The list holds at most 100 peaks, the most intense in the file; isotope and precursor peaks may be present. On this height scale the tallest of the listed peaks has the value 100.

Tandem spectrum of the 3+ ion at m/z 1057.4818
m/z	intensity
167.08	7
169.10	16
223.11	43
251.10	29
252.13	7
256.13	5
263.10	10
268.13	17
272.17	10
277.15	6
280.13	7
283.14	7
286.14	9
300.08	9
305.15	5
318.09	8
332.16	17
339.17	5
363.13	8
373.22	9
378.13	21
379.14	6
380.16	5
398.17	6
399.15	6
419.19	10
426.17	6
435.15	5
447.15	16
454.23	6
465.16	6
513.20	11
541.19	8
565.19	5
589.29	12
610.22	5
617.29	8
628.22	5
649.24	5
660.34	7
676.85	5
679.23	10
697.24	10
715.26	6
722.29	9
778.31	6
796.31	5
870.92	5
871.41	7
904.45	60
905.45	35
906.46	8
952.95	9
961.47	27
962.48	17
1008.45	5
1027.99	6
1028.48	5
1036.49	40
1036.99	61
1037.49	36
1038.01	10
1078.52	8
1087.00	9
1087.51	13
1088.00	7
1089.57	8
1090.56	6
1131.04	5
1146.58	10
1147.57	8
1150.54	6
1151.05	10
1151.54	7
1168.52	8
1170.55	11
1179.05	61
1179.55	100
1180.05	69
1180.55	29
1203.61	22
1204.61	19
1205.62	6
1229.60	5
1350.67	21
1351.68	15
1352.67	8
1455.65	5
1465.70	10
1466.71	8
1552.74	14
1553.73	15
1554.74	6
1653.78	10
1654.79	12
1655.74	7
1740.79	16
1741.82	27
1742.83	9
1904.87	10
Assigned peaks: PA internal (169.10), a2 (223.11), b2 (251.10), FD internal (263.10), PST-H2O internal (268.13), y2 (272.17), PST internal (286.14), DDS-H2O internal (300.08), DDS internal (318.09), PAY internal (332.16), y3 (373.22), FDD internal (378.13), FDD internal isotope (379.14), b3-H2O (380.16), b3 (398.17), PAYS internal (419.19), YFD internal (426.17), PSTPA internal (454.23), FDDS internal (465.16), YFDD internal (541.19), y5 (589.29), b5-H2O (610.22), PSTPAY internal (617.29), b5 (628.22), b6-H2O (697.24), b6 (715.26), b7-H2O (796.31), y16++ (870.92), y16++ isotope (871.41), y8 (904.45), y8 isotope (905.45), y8 2nd isotope (906.46), y19++ (1036.49), y19++ isotope (1036.99), y19++ 2nd isotope (1037.49), y20++ (1087.00), y20++ isotope (1087.51), y20++ 2nd isotope (1088.00), y9 (1089.57), y10 (1146.58), y22-NH3++ (1170.55), y22++ (1179.05), y22++ isotope (1179.55), y22++ 2nd isotope (1180.05), y22++ 3rd isotope (1180.55), y11 (1203.61), y11 isotope (1204.61), y11 2nd isotope (1205.62), y12 (1350.67), y12 isotope (1351.68), y13 (1465.70), y13 isotope (1466.71), y14 (1552.74), y14 isotope (1553.73), y14 2nd isotope (1554.74), y15 (1653.78), y15 isotope (1654.79), y16 (1740.79)
Best hit: SYFDDSVPSTPAYSTSDFGGK[Carbamidomethyl]PFASETPR
Confidence in the match: more likely than not, 75%
Neutral mass: 3169.424 Da

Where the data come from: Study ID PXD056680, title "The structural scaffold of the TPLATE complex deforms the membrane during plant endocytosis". Sample organism: Arabidopsis thaliana. Digestion was done with trypsin.